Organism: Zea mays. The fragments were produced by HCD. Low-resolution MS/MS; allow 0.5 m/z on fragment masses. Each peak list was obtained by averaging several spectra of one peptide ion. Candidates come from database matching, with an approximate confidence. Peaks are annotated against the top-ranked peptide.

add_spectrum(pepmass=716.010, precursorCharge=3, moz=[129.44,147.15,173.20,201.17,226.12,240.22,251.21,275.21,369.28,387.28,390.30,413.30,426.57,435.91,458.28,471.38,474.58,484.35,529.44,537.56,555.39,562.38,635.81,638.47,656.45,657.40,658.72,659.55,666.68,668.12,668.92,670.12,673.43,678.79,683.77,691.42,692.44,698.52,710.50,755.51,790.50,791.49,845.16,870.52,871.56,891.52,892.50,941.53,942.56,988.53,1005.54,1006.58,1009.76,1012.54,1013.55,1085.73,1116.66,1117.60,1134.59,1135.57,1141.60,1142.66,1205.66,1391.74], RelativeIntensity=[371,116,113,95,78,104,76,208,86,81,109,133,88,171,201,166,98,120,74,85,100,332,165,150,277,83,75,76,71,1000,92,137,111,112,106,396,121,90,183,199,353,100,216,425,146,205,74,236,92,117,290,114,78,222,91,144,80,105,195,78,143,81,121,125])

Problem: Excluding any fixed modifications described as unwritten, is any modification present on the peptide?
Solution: No modifications to list.

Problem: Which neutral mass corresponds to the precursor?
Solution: 2145.008 Da, obtained as 3 × (m/z − 1.00728).

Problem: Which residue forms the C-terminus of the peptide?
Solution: Lysine (K)

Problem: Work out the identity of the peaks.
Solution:
ion	m/z
y1+	147.15
y2+	275.21
y3+	390.30
y5+	562.38
y6+	691.42
y7+	790.50
y8+	891.52
y9+	1005.54
y10+	1134.59
y11+	1205.66
y12+++	426.57
y13+	1391.74
y16++	845.16
y19++	1009.76
b2++	129.44
b3+	387.28
b4+	458.28
b5+	555.39
b6+	656.45
b7+	755.51
b8+	870.52
b8++	435.91
b9+	941.53
b9++	471.38
b10+	1012.54
b11+	1141.60
b13++	678.79
y9-NH3+	988.53
y10-NH3+	1117.60
b2-H2O+	240.22
b3-H2O+	369.28
b13-H2O++	670.12
y19+++ or y6-H2O+	673.43
b6+ M+1	657.40
y6+ M+1	692.44
y7+ M+1	791.49
b8+ M+1	871.56
y8+ M+1	892.50
b9+ M+1	942.56
y9+ M+1	1006.58
b10+ M+1	1013.55
y10+ M+1	1135.57
b11+ M+1	1142.66

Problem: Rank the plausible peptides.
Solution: {"KEEAPTVDAAENTVEGDDKK": "99%"}

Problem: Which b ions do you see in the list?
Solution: b2, b3, b4, b5, b6, b7, b8, b9, b10, b11 and b13.